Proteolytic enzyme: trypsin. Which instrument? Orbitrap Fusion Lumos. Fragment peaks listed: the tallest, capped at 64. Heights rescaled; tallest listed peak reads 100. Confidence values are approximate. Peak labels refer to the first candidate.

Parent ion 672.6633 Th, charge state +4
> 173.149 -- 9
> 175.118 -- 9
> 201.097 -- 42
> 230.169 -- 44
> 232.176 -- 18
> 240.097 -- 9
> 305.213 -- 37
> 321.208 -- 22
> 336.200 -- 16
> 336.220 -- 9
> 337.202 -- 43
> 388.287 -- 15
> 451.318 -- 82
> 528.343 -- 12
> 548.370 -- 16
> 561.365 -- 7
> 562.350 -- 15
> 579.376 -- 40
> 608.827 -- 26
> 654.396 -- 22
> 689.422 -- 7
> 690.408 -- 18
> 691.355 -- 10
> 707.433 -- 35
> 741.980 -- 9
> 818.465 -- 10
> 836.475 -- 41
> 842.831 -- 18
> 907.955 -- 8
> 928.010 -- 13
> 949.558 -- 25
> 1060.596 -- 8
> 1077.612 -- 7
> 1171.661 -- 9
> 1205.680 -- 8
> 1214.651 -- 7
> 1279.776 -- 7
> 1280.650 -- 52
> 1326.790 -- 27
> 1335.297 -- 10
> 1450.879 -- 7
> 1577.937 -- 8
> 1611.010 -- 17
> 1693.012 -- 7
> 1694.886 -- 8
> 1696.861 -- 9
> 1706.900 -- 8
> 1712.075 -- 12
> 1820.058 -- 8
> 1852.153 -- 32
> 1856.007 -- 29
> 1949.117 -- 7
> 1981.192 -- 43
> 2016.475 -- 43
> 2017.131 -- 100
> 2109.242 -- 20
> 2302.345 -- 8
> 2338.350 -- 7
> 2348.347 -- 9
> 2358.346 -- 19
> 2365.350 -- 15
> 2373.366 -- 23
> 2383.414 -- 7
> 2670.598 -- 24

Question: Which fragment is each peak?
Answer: y1 +K(tmtpro) 451.318 | y2 +Q 579.376 | y3 +Q 707.433 | y4 +E 836.475 | y5 +L 949.558 | y6 +Q 1077.612 | y7 +Q 1205.680 | b5^2 741.980 | b6 +Q 1611.010 | b8 +QL 1852.153 | b9 +E 1981.192 | b10 +Q 2109.242 | y2-H2O 561.365 | y2-NH3 562.350 | y3-H2O 689.422 | y3-NH3 690.408 | y4-H2O 818.465 | y6-NH3 1060.596 | whole tag 305.213

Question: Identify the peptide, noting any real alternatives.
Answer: (tmtpro)-GK(tmtpro)QK(tmtpro)QQQLEQQK(tmtpro)
How sure: 99%
Could also be: none found

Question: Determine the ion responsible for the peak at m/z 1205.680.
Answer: m/z 1205.680, ion y7, the last 7 residues (QQLEQQK), charge 1+.

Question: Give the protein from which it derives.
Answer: Solute carrier family 22 member 6 (Slc22a6, Q8VC69), residues 519 to 530.

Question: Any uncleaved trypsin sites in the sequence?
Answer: Yes; the enzyme missed 2, after K2 and K4.

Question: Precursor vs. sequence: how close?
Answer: The error is +0.2 ppm, given a calculated m/z of 672.6632.